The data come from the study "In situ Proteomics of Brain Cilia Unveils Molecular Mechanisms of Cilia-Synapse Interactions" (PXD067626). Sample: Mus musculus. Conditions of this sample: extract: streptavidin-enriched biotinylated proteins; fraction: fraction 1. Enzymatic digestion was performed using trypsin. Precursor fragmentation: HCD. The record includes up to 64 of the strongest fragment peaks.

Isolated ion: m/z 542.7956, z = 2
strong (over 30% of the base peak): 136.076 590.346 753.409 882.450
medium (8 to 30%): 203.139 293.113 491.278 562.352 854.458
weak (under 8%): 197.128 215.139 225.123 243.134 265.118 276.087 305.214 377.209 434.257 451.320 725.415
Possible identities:
#1 (tmtpro)-EGVYELA - 98%
PTMs: a TMTpro tag on the N-terminus
Molecular formula: C43[13C]7H78N8[15N]2O16
Calculated monoisotopic mass: 1083.5773 Da
Explained intensity: 98%
Bond coverage: 5 of 6
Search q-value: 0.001
Precursor neutral mass: 1083.577 Da
Specificity: one end was not made by the enzyme
Order not fixed by the main ion series: L6-A7
Assignments:
  882.450 b(5)
  590.346 b(3)
  753.409 b(4)
  136.076 imm(Y)
  203.139 y(2)
  293.113 int(YE)
  854.458 a(5)
  491.278 b(2)
  562.352 a(3)
  434.257 b(1)
  725.415 a(4)
  215.139 int(EL-CO)
  265.118 int(YE-CO)
  225.123 int(EL-H2O)
  243.134 int(EL)
  305.214 whole tag